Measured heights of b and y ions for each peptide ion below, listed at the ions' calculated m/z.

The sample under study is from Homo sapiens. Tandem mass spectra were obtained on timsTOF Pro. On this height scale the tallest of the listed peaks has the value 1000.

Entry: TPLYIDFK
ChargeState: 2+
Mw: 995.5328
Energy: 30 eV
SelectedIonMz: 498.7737
mz: [294.181, 409.208, 475.255, 522.292, 685.356, 703.366, 798.440]
i: [577, 949, 577, 654, 692, 744, 1000]
label: ["y(2)", "y(3)", "b(4)", "y(4)", "y(5)", "b(6)", "y(6)"]

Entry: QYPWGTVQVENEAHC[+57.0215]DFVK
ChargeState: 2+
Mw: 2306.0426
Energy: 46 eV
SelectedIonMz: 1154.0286
mz: [292.129, 393.250, 508.277, 668.307, 733.330, 805.366, 832.399, 876.403, 960.457, 1005.446, 1119.489, 1188.568, 1248.531]
i: [563, 496, 597, 361, 538, 496, 109, 84, 1000, 109, 193, 84, 353]
label: ["b(2)", "y(3)", "y(4)", "y(5)", "b(6)", "y(6)", "b(7)", "y(7)", "b(8)", "y(8)", "y(9)", "b(10)", "y(10)"]

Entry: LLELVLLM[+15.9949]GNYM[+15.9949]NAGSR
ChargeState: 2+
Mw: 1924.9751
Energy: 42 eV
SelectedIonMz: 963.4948
mz: [262.151, 356.218, 469.302, 568.370, 681.455, 794.539, 814.351, 928.394, 985.416, 1112.638, 1132.451, 1245.535, 1275.702]
i: [1000, 509, 481, 528, 481, 111, 380, 204, 185, 343, 380, 120, 481]
label: ["y(2)", "b(3)", "b(4)", "b(5)", "b(6)", "b(7)", "y(7)", "y(8)", "y(9)", "b(10)", "y(10)", "y(11)", "b(11)"]

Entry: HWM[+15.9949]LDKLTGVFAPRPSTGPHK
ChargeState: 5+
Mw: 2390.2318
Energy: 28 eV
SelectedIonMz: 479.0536
mz: [324.146, 350.150, 381.224, 438.246, 470.739, 471.181, 488.770, 521.263, 524.288, 539.294, 549.774, 597.823, 599.308, 699.292, 723.378, 827.387, 976.532, 1194.638]
i: [426, 584, 505, 446, 1000, 436, 515, 515, 396, 515, 624, 535, 356, 594, 475, 683, 634, 416]
label: ["b(2)", "b(5)++", "y(3)", "y(4)", "b(7)++", "b(3)", "y(9)++", "b(8)++", "y(10)++", "y(5)", "b(9)++", "y(11)++", "b(10)++", "b(5)", "y(7)", "b(6)", "y(9)", "y(11)"]

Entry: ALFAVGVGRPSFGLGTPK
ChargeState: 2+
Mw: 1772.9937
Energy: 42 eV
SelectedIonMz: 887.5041
mz: [244.166, 332.197, 345.213, 402.235, 403.234, 502.302, 559.324, 572.340, 658.392, 715.414, 719.409, 806.441, 871.515, 903.493, 1116.616, 1202.668, 1215.684, 1272.706, 1372.774, 1442.811, 1530.843]
i: [1000, 969, 288, 491, 344, 301, 405, 546, 129, 68, 166, 215, 123, 61, 276, 307, 160, 129, 227, 196, 313]
label: ["y(2)", "b(3)", "y(3)", "y(4)", "b(4)", "b(5)", "b(6)", "y(6)", "b(7)", "b(8)", "y(7)", "y(8)", "b(9)", "y(9)", "y(11)", "b(12)", "y(12)", "y(13)", "b(14)", "y(15)", "b(16)"]

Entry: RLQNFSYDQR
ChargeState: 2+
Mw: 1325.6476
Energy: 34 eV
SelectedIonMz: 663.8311
mz: [303.178, 418.204, 512.294, 581.268, 659.362, 668.300, 746.394, 909.458, 929.411, 1024.485, 1057.470, 1152.543, 1170.554]
i: [1000, 254, 152, 201, 223, 230, 184, 191, 187, 580, 124, 170, 251]
label: ["y(2)", "y(3)", "b(4)", "y(4)", "b(5)", "y(5)", "b(6)", "b(7)", "y(7)", "b(8)", "y(8)", "b(9)", "y(9)"]